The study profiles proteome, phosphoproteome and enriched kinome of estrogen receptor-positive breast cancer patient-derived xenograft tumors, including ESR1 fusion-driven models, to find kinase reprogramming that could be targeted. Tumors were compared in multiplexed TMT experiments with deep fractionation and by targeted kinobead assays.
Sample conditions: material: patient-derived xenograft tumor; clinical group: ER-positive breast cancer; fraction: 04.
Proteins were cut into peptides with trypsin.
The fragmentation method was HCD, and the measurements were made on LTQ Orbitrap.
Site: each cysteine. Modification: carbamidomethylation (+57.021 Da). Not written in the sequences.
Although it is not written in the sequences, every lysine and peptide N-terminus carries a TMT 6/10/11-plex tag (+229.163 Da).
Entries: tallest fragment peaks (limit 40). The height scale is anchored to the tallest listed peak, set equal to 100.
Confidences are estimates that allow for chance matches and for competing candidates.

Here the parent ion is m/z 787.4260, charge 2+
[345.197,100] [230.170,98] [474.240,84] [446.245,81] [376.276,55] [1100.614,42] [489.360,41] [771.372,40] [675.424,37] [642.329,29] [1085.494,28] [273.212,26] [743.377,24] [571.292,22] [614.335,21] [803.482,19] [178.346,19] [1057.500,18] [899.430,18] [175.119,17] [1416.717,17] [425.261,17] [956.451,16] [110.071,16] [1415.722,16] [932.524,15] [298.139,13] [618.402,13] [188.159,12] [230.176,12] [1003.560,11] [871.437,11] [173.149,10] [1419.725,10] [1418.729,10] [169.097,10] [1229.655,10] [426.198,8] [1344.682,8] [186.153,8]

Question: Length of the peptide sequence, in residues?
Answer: 10 residues in total.

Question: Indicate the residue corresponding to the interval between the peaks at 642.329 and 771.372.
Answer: A difference of 129.043 is observed; it matches glutamate (E), residue mass 129.043.

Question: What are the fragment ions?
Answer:
internal-PA: 169.097
whole tag: 230.170
internal-EPA: 298.139
b1: 345.197
y1: 376.276
internal-PAEQ: 426.198
a2: 446.245
b2: 474.240
y2: 489.360
b3: 571.292
a4: 614.335
y3: 618.402
b4: 642.329
y4: 675.424
a5: 743.377
b5: 771.372
y5: 803.482
a6: 871.437
b6: 899.430
y6: 932.524
b7: 956.451
y7: 1003.560
a8: 1057.500
b8: 1085.494
y8: 1100.614
y9: 1229.655

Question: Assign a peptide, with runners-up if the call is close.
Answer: DEPAEQGELK - confident, 99%

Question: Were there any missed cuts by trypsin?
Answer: Zero.

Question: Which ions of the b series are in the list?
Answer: b1, b2, b3, b4, b5, b6, b7 and b8.

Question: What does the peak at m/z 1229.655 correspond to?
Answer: m/z 1229.655 is due to y9, that is, the last 9 residues (EPAEQGELK), charge 1+.

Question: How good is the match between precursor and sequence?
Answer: The calculated m/z is 787.4273, so the error is -1.7 ppm.